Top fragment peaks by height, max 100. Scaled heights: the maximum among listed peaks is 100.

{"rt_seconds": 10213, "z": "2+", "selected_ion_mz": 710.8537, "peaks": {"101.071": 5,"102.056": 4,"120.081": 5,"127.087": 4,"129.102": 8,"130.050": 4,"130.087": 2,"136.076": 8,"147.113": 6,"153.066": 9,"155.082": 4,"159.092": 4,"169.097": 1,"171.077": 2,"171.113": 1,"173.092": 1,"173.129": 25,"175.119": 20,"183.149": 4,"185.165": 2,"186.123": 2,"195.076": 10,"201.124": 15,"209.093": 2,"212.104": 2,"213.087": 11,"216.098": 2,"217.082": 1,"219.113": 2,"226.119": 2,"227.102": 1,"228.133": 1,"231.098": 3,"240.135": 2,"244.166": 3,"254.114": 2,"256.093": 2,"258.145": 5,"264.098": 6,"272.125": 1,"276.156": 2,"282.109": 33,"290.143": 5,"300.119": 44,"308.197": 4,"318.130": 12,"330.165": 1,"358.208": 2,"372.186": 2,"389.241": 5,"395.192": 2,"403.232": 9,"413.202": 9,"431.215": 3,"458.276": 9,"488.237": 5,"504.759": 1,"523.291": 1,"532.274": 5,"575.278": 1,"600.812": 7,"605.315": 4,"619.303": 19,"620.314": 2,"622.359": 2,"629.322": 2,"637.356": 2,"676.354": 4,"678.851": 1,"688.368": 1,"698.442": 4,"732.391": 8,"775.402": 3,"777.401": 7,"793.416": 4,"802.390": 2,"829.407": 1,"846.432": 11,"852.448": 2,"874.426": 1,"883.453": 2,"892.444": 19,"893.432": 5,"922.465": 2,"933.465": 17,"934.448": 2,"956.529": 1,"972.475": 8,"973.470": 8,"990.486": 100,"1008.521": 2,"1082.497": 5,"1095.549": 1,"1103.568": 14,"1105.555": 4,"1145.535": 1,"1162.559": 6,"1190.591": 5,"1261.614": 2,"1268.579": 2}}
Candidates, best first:
1) (ac)-STSLGSNLSELDR (prob. 0.99)
Mods: acetylation on the N-terminus
Molecular formula: C57H97N17O25
Calculated monoisotopic mass: 1419.6842 Da
Precursor mass error: +6.1 ppm
Matched intensity: 59%
From protein: Paxillin (PXN, P49023)
Position in protein: 135-147
Taxon: Homo sapiens
Observed mass: 1419.693 Da
Residues whose order the peaks leave open: none
Fragment assignments: {"102.056": "a1", "130.050": "b1", "171.113": "internal LG", "173.129": "internal SL-CO", "175.119": "y1", "201.124": "internal SL", "213.087": "b2-H2O", "217.082": "internal SE", "228.133": "internal NL", "231.098": "b2", "240.135": "internal SLG-H2O", "258.145": "internal SLG", "290.143": "y2", "300.119": "b3-H2O", "318.130": "b3", "330.165": "internal LSE", "372.186": "internal LGSN", "403.232": "y3", "413.202": "b4-H2O", "431.215": "b4", "488.237": "b5", "532.274": "y4", "619.303": "y5", "732.391": "y6", "802.390": "b8", "829.407": "y7-NH3", "846.432": "y7", "933.465": "y8", "972.475": "y9-H2O", "973.470": "y9-NH3", "990.486": "y9", "1103.568": "y10", "1190.591": "y11"}

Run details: The sample was obtained from Homo sapiens. Peptide fragmentation: HCD.